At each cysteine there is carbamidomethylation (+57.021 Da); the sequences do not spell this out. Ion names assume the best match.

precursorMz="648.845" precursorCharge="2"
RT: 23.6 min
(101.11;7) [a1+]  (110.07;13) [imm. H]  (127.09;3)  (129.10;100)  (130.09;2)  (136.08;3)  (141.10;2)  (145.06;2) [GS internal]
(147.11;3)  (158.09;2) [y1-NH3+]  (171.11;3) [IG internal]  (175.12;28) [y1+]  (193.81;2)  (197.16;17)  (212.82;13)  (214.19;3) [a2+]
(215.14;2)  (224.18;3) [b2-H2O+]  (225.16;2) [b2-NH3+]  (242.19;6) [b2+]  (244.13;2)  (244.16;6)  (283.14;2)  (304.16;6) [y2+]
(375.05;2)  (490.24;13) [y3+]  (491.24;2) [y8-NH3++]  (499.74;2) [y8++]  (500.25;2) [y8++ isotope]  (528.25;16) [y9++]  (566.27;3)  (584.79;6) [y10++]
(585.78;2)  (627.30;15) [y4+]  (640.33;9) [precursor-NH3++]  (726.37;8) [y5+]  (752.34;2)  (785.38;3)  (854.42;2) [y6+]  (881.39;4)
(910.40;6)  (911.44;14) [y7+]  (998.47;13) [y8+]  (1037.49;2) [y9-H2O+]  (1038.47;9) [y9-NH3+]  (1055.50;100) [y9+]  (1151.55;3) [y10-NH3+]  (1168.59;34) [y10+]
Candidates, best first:
1) KIGSGQVHWER (0.99)
Modified residues: none
Neutral mass: 1295.675 Da
Residues the ladder does not order: none

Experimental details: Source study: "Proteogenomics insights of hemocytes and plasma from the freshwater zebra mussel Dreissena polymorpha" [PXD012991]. The material is from Dreissena polymorpha. Proteolytic enzyme: trypsin. MS instrument: Q Exactive.